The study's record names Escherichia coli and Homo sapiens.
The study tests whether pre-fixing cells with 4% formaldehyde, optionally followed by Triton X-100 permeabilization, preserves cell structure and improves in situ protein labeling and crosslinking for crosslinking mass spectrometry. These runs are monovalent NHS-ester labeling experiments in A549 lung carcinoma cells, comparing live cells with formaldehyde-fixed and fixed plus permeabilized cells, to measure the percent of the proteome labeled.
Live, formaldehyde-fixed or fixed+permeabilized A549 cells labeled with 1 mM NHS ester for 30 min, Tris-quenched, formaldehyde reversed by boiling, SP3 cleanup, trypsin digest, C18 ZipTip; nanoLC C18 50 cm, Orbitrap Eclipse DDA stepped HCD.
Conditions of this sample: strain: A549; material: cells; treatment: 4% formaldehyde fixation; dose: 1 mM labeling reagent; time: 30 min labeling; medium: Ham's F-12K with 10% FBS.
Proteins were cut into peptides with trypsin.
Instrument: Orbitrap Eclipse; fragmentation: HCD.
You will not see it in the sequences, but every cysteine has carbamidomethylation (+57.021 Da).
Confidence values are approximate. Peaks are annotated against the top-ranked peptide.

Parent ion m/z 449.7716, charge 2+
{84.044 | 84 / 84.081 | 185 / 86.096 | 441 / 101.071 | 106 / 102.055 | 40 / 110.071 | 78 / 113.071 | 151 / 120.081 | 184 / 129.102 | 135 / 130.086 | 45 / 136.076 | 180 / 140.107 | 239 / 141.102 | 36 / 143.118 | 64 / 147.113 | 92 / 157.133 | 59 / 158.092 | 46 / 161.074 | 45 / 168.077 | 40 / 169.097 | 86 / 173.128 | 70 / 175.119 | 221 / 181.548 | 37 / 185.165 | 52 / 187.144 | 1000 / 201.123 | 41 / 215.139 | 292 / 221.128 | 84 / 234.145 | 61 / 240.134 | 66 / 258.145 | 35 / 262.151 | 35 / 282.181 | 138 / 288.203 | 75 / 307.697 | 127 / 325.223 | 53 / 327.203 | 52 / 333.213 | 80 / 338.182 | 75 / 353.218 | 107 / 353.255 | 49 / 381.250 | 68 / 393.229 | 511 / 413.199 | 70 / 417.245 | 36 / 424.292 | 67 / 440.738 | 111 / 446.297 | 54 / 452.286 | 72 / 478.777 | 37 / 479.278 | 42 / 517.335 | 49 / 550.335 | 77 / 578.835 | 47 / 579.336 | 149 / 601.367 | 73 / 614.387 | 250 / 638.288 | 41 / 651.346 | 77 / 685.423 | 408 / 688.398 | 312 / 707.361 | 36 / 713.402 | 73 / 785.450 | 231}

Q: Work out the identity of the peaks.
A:
175.119  y1
288.203  y2
417.245  y3
601.367  y4
688.398  y5
785.450  y6
393.229  y6(2+)
158.092  y1-17
84.044  immonium E-18
86.096  immonium L/I
102.055  immonium E

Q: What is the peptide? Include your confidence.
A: IPSK[Propionyl]ELR
Conf.: strong
Alternative assignments: none close

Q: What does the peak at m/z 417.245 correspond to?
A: m/z 417.245 is identified as y3, representing the last 3 residues (ELR), charge 1+.

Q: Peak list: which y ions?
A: y1, y2, y3, y4, y5 and y6.

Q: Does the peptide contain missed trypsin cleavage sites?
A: No.